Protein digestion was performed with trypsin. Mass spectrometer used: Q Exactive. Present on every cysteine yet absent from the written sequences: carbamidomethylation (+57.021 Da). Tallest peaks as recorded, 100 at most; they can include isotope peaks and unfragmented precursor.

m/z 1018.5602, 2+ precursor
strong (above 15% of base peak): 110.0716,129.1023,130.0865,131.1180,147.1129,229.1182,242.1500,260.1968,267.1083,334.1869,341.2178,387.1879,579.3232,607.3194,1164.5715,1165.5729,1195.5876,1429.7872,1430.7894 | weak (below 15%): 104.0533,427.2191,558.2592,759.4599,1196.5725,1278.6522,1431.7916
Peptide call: IQVEHPVTEMITGIDLIK
Confidence: fairly confident
PTMs: none | Molecular formula: C91H154N22O28S | Monoisotopic mass: 2035.1024 Da | Error: +1.7 ppm | Backbone bonds with an ion: 7 of 17 | Measured neutral mass: 2035.106 Da | Order taken from the database: I1-Q2, E4-H5, P6-M10, T12-L16
Assignments:
104.0533 → imm(M)
110.0716 → imm(H)
129.1023 → y(1)-H2O
130.0865 → y(1)-NH3
147.1129 → y(1)
229.1182 → internal VE
242.1500 → b(2)
260.1968 → y(2)
267.1083 → internal EH
334.1869 → internal HPV
341.2178 → b(3)
387.1879 → internal TGID
427.2191 → internal PVTE
558.2592 → internal PVTEM
579.3232 → a(5)
607.3194 → b(5)
759.4599 → y(7)
1164.5715 → b(10)
1165.5729 → b(10) M+1
1429.7872 → y(13)
1430.7894 → y(13) M+1
1431.7916 → y(13) M+2